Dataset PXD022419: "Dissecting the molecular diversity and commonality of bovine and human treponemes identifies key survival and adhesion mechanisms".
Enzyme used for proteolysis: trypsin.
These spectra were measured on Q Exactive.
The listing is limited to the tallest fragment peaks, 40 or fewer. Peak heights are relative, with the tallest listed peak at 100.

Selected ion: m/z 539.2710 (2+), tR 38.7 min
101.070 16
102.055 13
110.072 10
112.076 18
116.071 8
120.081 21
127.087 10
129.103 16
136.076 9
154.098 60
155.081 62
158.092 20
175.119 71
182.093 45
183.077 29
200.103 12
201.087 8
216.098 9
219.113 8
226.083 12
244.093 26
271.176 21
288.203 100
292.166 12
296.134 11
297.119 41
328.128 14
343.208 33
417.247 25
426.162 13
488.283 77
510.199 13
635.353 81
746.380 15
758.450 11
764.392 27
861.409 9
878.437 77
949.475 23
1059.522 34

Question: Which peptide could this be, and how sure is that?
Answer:
  QANEFAELR, 99%

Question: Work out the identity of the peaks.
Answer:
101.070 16 a_1
102.055 13 E immonium
110.072 10 unknown
112.076 18 unknown
116.071 8 unknown
120.081 21 F immonium
127.087 10 unknown
129.103 16 unknown
136.076 9 unknown
154.098 60 unknown
155.081 62 unknown
158.092 20 y_1-17
175.119 71 y_1
182.093 45 b_2-18
183.077 29 b_2-17
200.103 12 b_2
201.087 8 AE internal
216.098 9 NE-28 internal
219.113 8 FA internal
226.083 12 NE-18 internal
244.093 26 NE internal
271.176 21 y_2-17
288.203 100 y_2
292.166 12 unknown
296.134 11 b_3-18
297.119 41 b_3-17
328.128 14 unknown
343.208 33 unknown
417.247 25 y_3
426.162 13 b_4-17
488.283 77 y_4
510.199 13 unknown
635.353 81 y_5
746.380 15 y_6-18
758.450 11 unknown
764.392 27 y_6
861.409 9 y_7-17
878.437 77 y_7
949.475 23 y_8
1059.522 34 unknown

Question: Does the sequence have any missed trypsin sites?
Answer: No, none.

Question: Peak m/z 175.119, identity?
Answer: m/z 175.119 = y_1; the last residue (R), charge 1+.

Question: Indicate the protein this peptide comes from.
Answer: Pyruvate, phosphate dikinase (FUT82_10535, A0AAE6IU69, Treponema phagedenis), residues 31 to 39; the same sequence is also encoded elsewhere (other genes: 1).